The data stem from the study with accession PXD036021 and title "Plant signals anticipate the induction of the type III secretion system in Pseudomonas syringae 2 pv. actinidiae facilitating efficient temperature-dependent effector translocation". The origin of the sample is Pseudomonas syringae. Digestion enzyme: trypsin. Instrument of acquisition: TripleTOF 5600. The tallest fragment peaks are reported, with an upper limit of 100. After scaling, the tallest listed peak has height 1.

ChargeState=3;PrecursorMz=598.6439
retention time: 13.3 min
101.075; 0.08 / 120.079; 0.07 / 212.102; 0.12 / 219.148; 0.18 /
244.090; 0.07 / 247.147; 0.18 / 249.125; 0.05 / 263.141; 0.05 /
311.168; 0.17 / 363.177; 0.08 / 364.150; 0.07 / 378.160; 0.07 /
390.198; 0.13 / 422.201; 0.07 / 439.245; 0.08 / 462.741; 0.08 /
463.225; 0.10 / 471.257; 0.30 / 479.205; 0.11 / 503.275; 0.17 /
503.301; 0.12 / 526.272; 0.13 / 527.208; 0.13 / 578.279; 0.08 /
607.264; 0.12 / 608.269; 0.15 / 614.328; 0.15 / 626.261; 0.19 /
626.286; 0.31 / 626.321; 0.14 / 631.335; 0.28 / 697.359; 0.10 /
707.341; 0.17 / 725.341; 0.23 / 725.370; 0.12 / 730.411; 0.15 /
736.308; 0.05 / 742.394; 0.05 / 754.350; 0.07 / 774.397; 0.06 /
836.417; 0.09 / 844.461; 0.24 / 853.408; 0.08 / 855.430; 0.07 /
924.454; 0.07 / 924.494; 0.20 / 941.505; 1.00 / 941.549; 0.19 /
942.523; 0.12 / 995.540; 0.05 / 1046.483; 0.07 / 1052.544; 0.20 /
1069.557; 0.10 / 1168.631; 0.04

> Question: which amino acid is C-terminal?
K, lysine.

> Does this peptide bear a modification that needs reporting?
No, none.

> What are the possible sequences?
1. VFTDYVQPNVQLNEK | confident, 99%

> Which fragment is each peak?
390.198 (y3); 503.275 (y4); 631.335 (y5); 730.411 (y6); 844.461 (y7); 941.505 (y8); 471.257 (y8++); 1069.557 (y9); 1168.631 (y10); 774.397 (y13++); 247.147 (b2); 463.225 (b4); 626.286 (b5); 725.341 (b6); 853.408 (b7); 924.494 (y8-NH3); 462.741 (y8-NH3++); 1052.544 (y9-NH3); 526.272 (y9-H2O++); 608.269 (b5-H2O); 707.341 (b6-H2O); 1046.483 (b9-H2O); 219.148 (a2); 697.359 (a6); 212.102 (int PN); 244.090 (int NE); 249.125 (int FT); 263.141 (int YV); 364.150 (int FTD); 120.079 (imm F)

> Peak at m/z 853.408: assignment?
The peak at m/z 853.408 is the ion b7, which here means the first 7 residues (VFTDYVQ), charge 1+.